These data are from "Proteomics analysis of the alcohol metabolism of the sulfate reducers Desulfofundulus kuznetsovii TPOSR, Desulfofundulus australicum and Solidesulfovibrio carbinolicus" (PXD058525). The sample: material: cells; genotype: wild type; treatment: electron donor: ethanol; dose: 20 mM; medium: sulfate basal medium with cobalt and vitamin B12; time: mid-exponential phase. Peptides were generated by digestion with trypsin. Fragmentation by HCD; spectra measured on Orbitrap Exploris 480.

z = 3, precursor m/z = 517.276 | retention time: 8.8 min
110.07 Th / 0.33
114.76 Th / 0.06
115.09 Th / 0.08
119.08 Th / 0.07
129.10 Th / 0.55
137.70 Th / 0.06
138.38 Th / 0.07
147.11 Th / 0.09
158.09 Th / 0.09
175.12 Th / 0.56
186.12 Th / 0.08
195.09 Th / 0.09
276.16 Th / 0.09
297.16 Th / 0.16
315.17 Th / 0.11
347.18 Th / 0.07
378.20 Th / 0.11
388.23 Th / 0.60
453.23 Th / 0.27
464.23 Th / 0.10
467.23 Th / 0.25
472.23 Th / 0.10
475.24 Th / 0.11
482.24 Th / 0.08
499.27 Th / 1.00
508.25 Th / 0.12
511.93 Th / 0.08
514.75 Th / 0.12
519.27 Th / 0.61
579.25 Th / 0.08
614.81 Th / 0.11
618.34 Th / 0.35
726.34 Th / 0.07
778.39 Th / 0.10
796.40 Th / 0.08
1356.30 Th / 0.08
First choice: KGHSLTNGHVAAMAR 90%
Modifications: none
Cleavages seen: 4 of 14
Protein match: PHP domain-containing protein (C3Y92_07795, A0A4P6HKI3)
Protein positions: 148-162
Measured neutral mass: 1548.806 Da
Peak annotations: 175.12 (y1), 519.27 (y5), 618.34 (y6), 186.12 (b2), 158.09 (y1-NH3), 778.39 (b8-NH3), 110.07 (imm(H))